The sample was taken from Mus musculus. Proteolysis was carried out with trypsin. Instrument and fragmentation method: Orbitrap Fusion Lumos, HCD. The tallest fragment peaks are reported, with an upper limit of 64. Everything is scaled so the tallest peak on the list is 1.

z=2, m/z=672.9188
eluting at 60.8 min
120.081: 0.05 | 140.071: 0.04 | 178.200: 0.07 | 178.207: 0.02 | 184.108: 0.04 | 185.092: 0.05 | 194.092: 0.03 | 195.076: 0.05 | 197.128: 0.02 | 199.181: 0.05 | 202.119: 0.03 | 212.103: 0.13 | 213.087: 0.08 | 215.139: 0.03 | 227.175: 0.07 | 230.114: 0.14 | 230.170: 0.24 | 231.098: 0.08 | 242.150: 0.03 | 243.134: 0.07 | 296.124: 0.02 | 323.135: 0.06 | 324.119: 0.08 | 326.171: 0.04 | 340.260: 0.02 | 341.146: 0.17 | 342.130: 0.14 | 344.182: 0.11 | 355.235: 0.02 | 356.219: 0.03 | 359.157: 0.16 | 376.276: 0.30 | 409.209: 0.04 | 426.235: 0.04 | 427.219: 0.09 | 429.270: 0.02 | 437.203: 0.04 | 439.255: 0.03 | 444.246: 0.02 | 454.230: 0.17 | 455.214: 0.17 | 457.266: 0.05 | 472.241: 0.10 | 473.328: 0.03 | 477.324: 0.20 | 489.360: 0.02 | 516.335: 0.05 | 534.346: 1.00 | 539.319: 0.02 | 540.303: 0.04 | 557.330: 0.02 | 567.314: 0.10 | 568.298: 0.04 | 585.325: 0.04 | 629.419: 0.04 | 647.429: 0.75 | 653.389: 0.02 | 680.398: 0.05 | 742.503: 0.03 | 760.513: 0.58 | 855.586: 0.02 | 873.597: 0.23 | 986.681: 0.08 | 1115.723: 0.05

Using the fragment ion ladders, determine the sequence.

Neutral mass 1343.823 Da (precursor m/z 672.9188, 2+).

Starting from water plus a proton (19.018), the y series reads from the C-terminus:
y1 376.276: +357.258 = K(+229.16)
y2 477.324: +101.048 = T
y3 534.346: +57.022 = G
y4 647.429: +113.083 = L/I
y5 760.513: +113.084 = L/I
y6 873.597: +113.084 = L/I
y7 986.681: +113.084 = L/I
y8 1115.723: +129.042 = E
Delta (MH+ - last y): 229.11 = a gap, perhaps Q + T

b series (read from the N-terminus; start 1.007, a proton):
b2 230.114: +229.107 = a gap, perhaps Q + T
b3 359.157: +129.043 = E
b4 472.241: +113.084 = L/I
b5 585.325: +113.084 = L/I

Putting the steps together: <229.107>ELLLLGTK[+229.1629]. This is not a full sequence. L is written for L/I.

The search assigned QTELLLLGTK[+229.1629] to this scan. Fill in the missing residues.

229.107: QT, 229.106 by calculation
The peptide's calculated mass is 1343.823 Da.

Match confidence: confident
Fragment matches: internal LL-28 199.181, a2 202.119, b2-18 212.103, b2-17 213.087, internal EL-28 215.139, internal LL 227.175, b2 230.114, tag ion 230.170, internal TE 231.098, internal EL 243.134, internal TEL-18 326.171, internal LLL 340.260, b3-18 341.146, b3-17 342.130, internal TEL 344.182, internal ELL 356.219, b3 359.157, y1 376.276, a4 444.246, b4-18 454.230, b4-17 455.214, internal TELL 457.266, b4 472.241, y2 477.324, y3-18 516.335, y3 534.346, a5 557.330, b5-18 567.314, b5-17 568.298, b5 585.325, y4-18 629.419, y4 647.429, b6-18 680.398, y5-18 742.503, y5 760.513, y6-18 855.586, y6 873.597, y7 986.681, y8 1115.723